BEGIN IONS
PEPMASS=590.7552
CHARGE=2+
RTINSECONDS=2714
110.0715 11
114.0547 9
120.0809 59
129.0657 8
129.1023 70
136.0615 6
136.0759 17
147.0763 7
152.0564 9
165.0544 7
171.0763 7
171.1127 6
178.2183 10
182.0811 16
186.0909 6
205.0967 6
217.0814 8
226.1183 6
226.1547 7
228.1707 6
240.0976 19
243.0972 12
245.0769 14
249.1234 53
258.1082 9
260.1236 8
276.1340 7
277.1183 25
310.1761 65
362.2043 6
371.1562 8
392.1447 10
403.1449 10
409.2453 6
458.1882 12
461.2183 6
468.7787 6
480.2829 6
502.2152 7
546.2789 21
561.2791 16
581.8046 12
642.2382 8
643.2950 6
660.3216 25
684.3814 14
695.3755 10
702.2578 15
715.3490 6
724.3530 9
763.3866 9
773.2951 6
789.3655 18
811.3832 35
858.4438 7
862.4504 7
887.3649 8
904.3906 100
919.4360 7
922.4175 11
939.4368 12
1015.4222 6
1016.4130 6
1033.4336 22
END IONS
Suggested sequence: FEDENGQRW (0.99)
Modifications: none | Monoisotopic mass: 1179.4945 Da | Explained intensity: 38% | Source protein: Fatty acid CoA ligase Acsl3 (ACSL3, O95573) | Protein positions: 551-559 | Organism: Homo sapiens | Neutral mass: 1179.496 Da | Residues whose order the peaks leave open: G6-R8
Assignments:
120.0809  immonium F
205.0967  y1
249.1234  a2
277.1183  b2
392.1447  b3
546.2789  y4
643.2950  y5-NH3
660.3216  y5
789.3655  y6
887.3649  y7-NH3
904.3906  y7
1015.4222  y8-H2O
1016.4130  y8-NH3
1033.4336  y8

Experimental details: This sample is of Homo sapiens origin. Sample conditions: extract: HLA-I bound peptides (immunoprecipitation). Digestion: none; peptides measured without protease treatment. Instrument and fragmentation method: Orbitrap Fusion Lumos, HCD.